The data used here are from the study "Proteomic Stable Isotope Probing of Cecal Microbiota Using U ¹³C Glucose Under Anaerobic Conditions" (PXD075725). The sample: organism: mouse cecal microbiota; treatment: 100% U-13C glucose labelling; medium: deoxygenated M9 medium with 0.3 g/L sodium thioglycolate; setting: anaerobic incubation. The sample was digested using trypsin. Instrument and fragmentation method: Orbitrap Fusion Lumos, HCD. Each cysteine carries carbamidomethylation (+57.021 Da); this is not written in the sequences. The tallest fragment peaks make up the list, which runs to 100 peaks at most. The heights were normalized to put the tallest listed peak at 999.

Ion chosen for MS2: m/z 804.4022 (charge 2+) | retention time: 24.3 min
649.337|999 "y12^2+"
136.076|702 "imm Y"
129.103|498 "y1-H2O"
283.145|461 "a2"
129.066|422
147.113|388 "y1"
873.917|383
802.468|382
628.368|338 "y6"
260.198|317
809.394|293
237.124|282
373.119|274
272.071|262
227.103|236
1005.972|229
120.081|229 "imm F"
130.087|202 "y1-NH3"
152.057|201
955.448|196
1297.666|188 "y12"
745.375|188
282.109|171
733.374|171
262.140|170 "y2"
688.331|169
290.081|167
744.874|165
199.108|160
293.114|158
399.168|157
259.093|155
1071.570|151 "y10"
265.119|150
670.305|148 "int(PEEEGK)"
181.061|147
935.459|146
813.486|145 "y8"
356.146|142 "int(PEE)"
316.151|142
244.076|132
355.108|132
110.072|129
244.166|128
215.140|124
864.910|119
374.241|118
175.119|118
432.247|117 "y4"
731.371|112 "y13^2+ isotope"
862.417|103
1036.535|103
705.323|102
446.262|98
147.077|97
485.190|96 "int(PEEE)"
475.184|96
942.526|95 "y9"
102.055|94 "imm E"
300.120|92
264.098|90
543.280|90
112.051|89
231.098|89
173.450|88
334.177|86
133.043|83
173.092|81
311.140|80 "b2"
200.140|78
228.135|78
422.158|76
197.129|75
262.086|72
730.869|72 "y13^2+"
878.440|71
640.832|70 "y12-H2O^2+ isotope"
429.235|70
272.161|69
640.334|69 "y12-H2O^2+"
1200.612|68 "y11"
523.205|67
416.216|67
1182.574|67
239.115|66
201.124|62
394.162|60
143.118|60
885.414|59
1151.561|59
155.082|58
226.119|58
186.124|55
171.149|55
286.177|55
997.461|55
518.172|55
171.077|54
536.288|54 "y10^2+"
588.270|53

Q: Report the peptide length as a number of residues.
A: 14 residues long.

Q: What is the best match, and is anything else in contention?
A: FYPEEEGKPVGIDK [99%]

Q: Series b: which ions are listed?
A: b2.

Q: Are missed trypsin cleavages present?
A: Zero.

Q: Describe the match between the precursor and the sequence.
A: Calculation gives m/z 804.4012, hence an error of +1.2 ppm.